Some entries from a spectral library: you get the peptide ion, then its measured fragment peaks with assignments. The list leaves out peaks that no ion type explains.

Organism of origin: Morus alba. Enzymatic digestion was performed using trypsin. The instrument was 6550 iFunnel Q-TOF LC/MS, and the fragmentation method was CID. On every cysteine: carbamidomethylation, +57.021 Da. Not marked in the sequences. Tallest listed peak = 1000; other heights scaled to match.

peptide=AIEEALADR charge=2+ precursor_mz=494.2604
86.095,521 = imm(L/I)|157.132,538 = a2|158.134,58 = a2 isotope|185.126,1000 = b2|237.634,105 = y4++|314.168,162 = b3|361.179,215 = y3|372.174,44 = int(IEE)|393.689,60 = y7-NH3++|402.196,145 = y7++
443.209,74 = b4|474.270,193 = y4|496.229,93 = b5-H2O|545.302,302 = y5|599.340,82 = a6|627.339,40 = b6|674.354,157 = y6|785.382,58 = y7-H2O|803.385,530 = y7
P(correct): 0.99

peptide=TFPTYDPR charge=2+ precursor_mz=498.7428
70.064,226 = imm(P)|120.082,31 = imm(F)|175.116,175 = y1|199.106,80 = int(PT)|221.127,679 = a2|249.123,292 = b2|272.172,771 = y2|365.683,66 = y6-H2O++|374.684,1000 = y6++|387.198,86 = y3
477.193,379 = int(PTYD)|550.262,31 = y4|748.361,648 = y6
P(correct): 0.98

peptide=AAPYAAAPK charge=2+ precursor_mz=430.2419
84.080,98 = imm(K-NH3)|143.080,180 = b2|147.112,43 = y1|244.165,20 = y2|359.198,1000 = y7++|385.186,28 = b4-H2O|386.240,24 = y4|394.713,73 = y8++|403.199,17 = b4|421.721,20 = prec-NH3++
457.272,50 = y5|620.333,30 = y6|717.395,175 = y7
P(correct): 0.90